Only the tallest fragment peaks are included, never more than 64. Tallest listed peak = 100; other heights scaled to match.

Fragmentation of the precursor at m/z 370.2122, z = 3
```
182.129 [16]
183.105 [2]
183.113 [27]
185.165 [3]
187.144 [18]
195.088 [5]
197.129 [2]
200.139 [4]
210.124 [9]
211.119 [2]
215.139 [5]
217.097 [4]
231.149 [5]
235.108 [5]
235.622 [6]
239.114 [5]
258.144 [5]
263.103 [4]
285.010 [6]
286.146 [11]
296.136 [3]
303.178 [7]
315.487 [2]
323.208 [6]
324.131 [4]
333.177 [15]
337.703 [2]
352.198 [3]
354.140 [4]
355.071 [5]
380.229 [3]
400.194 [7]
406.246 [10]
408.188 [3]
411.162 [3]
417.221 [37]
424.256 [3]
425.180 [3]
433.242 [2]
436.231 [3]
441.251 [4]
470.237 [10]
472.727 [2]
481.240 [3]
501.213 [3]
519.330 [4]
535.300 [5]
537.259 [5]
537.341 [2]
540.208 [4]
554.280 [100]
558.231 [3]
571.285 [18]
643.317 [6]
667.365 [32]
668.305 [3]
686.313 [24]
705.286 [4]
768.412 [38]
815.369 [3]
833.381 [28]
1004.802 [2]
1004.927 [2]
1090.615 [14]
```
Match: QVITLHNQR
Match confidence: 0.99
Elemental formula: C47H81N17O14; Intensity explained: 48%; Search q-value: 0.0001; Protein: Ribosome production factor 1 (RPF1, P38805); Taxon: Saccharomyces cerevisiae
Peak assignments: 187.144 [internal IT-CO], 197.129 [internal IT-H2O], 200.139 [a2], 210.124 [b2-H2O], 215.139 [internal IT], 303.178 [y2], 323.208 [b3-H2O], 337.703 [b6-H2O²⁺], 352.198 [internal TLH], 400.194 [y3-NH3], 417.221 [y3], 424.256 [b4-H2O], 441.251 [y7²⁺], 537.259 [y4-NH3], 537.341 [b5-H2O], 554.280 [y4], 667.365 [y5], 768.412 [y6]

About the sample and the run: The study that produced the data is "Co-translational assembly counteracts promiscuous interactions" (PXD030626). Material from Saccharomyces cerevisiae was analysed. Digestion of the proteins employed trypsin. Spectra were acquired on Orbitrap Fusion Lumos. Processing: isotope clusters collapsed and converted to charge 1; other peaks left as measured.